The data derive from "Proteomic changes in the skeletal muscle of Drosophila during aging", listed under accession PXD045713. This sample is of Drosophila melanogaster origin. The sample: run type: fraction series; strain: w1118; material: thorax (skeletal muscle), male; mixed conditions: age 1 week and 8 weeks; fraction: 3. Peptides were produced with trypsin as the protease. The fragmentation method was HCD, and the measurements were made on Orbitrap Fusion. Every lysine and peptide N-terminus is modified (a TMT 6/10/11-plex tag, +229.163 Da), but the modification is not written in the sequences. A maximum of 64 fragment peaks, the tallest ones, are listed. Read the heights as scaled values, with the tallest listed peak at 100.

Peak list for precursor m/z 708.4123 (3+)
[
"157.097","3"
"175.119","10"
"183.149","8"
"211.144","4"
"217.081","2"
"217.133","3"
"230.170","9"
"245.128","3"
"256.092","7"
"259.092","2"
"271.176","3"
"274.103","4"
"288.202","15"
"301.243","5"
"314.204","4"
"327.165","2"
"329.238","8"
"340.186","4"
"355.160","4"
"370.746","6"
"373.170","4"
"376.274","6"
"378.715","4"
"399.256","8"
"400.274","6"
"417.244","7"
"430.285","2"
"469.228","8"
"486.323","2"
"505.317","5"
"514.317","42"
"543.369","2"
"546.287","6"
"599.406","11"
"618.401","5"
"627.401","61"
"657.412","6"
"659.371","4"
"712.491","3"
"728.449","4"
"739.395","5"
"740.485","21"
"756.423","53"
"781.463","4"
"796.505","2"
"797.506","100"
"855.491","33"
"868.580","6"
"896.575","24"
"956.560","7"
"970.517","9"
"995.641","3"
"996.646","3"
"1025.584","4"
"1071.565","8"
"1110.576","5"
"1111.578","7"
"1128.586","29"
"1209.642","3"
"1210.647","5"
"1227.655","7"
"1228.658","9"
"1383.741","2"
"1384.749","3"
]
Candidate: VANLLGVVGTDVPIEEIR
Chance of being right: 0.99
Modified residues: only the fixed ones
Chemical formula: C92[13C]4H164N23[15N]O29
Share of listed intensity explained: 88%
Measured neutral mass: 2122.215 Da
Residues the ladder does not order: none
Peak annotations: {"GV internal": 157.097, "y1": 175.119, "PI-28 internal": 183.149, "PI internal": 211.144, "TD internal": 217.081, "cleaved tag": 230.170, "GTD-18 internal": 256.092, "EE internal": 259.092, "y2-17": 271.176, "GTD internal": 274.103, "y2": 288.202, "a1": 301.243, "b1": 329.238, "PIE internal": 340.186, "VGTD internal": 373.170, "y6(2+)": 378.715, "b2": 400.274, "y3": 417.244, "PIEE internal": 469.228, "a3": 486.323, "b3": 514.317, "y4": 546.287, "a4": 599.406, "b4": 627.401, "y5": 659.371, "a5": 712.491, "y6-17": 739.395, "b5": 740.485, "y6": 756.423, "b6": 797.506, "y7": 855.491, "a7": 868.580, "b7": 896.575, "y8": 970.517, "b8": 995.641, "b8 13C": 996.646, "y9": 1071.565, "y10-18": 1110.576, "y10-18 13C": 1111.578, "y10": 1128.586, "y11-18": 1209.642, "y11-18 13C": 1210.647, "y11": 1227.655, "y11 13C": 1228.658, "y13": 1383.741, "y13 13C": 1384.749}